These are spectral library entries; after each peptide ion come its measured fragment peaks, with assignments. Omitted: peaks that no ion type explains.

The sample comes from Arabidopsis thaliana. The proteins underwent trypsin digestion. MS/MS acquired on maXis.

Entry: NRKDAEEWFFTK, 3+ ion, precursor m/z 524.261
542.297 | 100 = y4; 728.376 | 91 = y5; 395.229 | 81 = y3
514.273 | 68 = b4; 843.394 | 66 = b7; 714.353 | 58 = b6
857.417 | 54 = y6; 248.162 | 48 = y2; 588.775 | 33 = b9++
585.310 | 32 = b5; 518.255 | 25 = precursor-H2O+++; 377.218 | 25 = y3-H2O
422.201 | 24 = b7++; 815.400 | 24 = a7; 1029.472 | 23 = b8
515.242 | 22 = b8++; 316.129 | 20 = internal EW; 399.246 | 20 = b3
271.151 | 19 = b2; 686.358 | 19 = a6; 463.198 | 18 = internal EWF
506.233 | 18 = b8-H2O++; 357.680 | 18 = b6++; 254.125 | 17 = b2-NH3
445.185 | 17 = internal EWF-H2O; 1176.543 | 16 = b9; 356.177 | 16 = y5-NH3++
267.150 | 15 = internal FF-CO; 839.409 | 15 = y6-H2O; 497.244 | 14 = b4-NH3
230.150 | 14 = y2-H2O; 293.159 | 14 = b5++; 295.145 | 13 = internal FF
348.670 | 11 = b6-H2O++; 257.640 | 11 = b4++; 298.118 | 11 = internal EW-H2O
826.372 | 10 = b7-NH3
Confidence in the match: 0.99